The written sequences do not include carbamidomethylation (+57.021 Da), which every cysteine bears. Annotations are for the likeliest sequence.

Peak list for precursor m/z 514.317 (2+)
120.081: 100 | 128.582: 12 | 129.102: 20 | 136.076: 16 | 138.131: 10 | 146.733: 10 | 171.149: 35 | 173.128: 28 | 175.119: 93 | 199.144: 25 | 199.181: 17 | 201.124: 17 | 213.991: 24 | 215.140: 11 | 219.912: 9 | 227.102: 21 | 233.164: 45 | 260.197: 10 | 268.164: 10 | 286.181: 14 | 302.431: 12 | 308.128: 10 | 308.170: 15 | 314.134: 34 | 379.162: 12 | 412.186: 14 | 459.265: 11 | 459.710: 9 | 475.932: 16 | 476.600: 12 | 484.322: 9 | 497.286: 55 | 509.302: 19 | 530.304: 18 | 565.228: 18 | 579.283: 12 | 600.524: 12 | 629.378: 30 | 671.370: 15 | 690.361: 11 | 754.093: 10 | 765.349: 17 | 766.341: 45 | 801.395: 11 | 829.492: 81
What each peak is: 175.12: y1 +R, 459.27: y4 +LNG, 530.30: y5 +A, 629.38: y6 +V, 829.49: y8 +SI, 199.14: b2 +VV, 286.18: b3 +S, 268.16: b3-H2O, 171.15: a2
Suggested sequence: VVSIVALNGR
Posterior probability: 0.99
Next best: none
Modifications: none
Calculated mass: 1026.6186 Da
Explained intensity: 31%
Cleavages seen: 6 of 9

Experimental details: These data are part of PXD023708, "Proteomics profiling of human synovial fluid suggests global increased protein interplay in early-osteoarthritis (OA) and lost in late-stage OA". Organism of origin: Homo sapiens. Protease: trypsin. The mass spectrometer used was Q Exactive HF-X, with HCD as the fragmentation method.